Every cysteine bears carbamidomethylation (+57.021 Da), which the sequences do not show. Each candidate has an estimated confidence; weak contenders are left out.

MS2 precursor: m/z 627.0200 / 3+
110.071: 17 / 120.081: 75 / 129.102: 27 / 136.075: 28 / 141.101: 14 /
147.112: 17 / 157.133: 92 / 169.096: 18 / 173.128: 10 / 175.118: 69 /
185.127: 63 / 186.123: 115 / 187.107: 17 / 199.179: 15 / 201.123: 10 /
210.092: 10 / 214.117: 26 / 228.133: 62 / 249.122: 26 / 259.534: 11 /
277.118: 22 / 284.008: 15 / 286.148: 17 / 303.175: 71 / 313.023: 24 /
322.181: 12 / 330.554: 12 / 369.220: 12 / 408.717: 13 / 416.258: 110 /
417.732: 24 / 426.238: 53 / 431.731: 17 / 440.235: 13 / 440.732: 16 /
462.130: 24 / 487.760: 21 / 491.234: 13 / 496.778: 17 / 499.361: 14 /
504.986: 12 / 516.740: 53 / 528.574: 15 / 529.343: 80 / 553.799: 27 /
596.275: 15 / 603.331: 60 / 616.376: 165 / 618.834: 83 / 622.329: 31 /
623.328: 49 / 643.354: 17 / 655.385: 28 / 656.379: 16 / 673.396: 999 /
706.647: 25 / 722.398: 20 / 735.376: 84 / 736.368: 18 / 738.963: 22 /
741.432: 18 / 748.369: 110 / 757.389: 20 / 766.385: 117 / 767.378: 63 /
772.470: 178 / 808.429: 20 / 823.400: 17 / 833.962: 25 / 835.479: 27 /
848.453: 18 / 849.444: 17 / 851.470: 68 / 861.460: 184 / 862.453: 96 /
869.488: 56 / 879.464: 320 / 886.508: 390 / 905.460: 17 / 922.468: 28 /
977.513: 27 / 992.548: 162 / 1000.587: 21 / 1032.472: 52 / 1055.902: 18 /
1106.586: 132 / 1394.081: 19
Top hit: ALVSHNGSLINVGSLLQR via the M+1 peak
How sure: 0.90
Modified residues: none | Molecular formula: C81H140N26O25 | Calculated mass: 1877.0483 Da | Explained intensity: 74% | Protein: Cell cycle and apoptosis regulator protein 2 (CCAR2, Q8N163) | Protein positions: 801-818 | Taxon: Homo sapiens | Neutral mass: 1878.038 Da (M+1 peak) | Order taken from the database: A1-L2, V3-N6, G7-S8
What each peak is:
175.12	y1
303.18	y2
416.26	y3
529.34	y4
616.38	y5
673.40	y6
772.47	y7
886.51	y8
185.13	b2
622.33	b6
766.39	b8
879.46	b9
440.24	b9^2
992.55	b10
496.78	b10^2
1106.59	b11
553.80	b11^2
603.33	b12^2
286.15	y2-NH3
655.39	y6-H2O
656.38	y6-NH3
869.49	y8-NH3
748.37	b8-H2O
861.46	b9-H2O
623.33	b13-NH3^2
157.13	a2
851.47	a9
169.10	int VS-H2O
173.13	int SL-CO
186.12	int NV-CO
187.11	int VS
201.12	int SL
214.12	int NV
228.13	int IN
110.07	imm. H
440.73	b9^2+i

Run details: The sample was prepared from Homo sapiens. Proteolytic enzyme: trypsin. Fragmentation by HCD.